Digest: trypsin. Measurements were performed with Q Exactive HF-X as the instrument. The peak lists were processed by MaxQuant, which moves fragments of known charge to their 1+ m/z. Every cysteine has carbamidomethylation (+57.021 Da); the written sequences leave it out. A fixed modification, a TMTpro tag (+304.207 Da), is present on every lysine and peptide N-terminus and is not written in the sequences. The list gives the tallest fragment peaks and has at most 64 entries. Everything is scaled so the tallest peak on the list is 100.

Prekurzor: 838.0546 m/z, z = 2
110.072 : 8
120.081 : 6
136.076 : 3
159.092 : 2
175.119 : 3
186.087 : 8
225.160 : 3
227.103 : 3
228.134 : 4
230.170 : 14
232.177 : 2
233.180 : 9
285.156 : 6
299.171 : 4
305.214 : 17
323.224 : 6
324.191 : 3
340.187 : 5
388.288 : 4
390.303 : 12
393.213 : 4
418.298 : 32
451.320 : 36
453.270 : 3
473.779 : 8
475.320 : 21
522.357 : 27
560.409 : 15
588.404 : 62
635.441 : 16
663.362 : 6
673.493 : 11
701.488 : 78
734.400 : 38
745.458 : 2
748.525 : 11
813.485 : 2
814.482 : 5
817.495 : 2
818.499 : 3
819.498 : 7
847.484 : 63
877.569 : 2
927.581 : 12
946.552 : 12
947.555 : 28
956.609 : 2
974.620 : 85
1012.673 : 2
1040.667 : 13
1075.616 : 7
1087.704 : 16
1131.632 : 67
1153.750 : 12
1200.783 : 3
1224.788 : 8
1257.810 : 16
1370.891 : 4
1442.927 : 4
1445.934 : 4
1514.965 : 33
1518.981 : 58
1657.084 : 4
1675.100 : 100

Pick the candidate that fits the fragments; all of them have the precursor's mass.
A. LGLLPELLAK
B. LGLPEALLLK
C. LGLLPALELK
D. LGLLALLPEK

LGLLPELLAK (A). Matched b and y ions per candidate: 17 for A, 8 for B, 11 for C and 10 for D.

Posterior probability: 99%
Fragment annotation: 227.103 is internal PE, 305.214 is tag ion, 340.187 is internal LPE, 390.303 is a1, 418.298 is b1, 451.320 is y1, 453.270 is internal LLPE, 475.320 is b2, 522.357 is y2, 560.409 is a3, 588.404 is b3, 635.441 is y3, 673.493 is a4, 701.488 is b4, 748.525 is y4, 877.569 is y5, 927.581 is b6, 956.609 is y6-H2O, 974.620 is y6, 1012.673 is a7, 1040.667 is b7, 1087.704 is y7, 1153.750 is b8, 1200.783 is y8, 1224.788 is b9, 1257.810 is y9, 1675.100 is precursor